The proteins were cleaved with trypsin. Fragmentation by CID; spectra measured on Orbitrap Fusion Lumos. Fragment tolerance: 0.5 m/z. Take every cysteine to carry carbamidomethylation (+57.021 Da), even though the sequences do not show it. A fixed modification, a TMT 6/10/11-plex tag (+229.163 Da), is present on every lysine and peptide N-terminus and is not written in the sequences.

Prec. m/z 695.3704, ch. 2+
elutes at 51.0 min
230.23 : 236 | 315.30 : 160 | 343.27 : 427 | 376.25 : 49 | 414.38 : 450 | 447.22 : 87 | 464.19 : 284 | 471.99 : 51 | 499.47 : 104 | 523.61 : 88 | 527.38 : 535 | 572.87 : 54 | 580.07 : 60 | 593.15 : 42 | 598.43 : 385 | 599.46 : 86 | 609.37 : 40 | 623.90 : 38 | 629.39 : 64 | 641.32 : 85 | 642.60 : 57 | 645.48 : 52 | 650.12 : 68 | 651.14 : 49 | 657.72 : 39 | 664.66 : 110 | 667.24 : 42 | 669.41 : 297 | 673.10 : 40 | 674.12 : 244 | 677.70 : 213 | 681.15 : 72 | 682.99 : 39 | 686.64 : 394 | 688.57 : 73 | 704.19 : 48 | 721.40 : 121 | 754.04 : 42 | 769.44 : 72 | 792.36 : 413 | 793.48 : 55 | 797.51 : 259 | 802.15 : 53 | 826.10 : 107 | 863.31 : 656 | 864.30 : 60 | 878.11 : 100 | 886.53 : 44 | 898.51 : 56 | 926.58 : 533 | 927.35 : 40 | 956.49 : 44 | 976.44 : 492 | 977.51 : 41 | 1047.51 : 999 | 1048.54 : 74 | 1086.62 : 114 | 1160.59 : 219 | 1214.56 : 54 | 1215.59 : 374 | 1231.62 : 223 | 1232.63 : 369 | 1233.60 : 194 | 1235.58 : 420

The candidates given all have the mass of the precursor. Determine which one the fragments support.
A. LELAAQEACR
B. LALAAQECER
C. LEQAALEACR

B (LALAAQECER). Count of matched b and y ions: 4 for A, 16 for B and 4 for C.

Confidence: 99%
Explained peaks: 464.19 y3; 593.15 y4; 721.40 y5; 792.36 y6; 863.31 y7; 976.44 y8; 1047.51 y9; 343.27 b1; 414.38 b2; 527.38 b3; 598.43 b4; 669.41 b5; 797.51 b6; 926.58 b7; 1086.62 b8; 1215.59 b9; 447.22 y3-NH3; 704.19 y5-NH3; 315.30 a1; 499.47 a3; 769.44 a6; 898.51 a7; 686.64 precursor-H2O 2+; 599.46 b4 13C; 793.48 y6 13C; 864.30 y7 13C; 977.51 y8 13C; 1048.54 y9 13C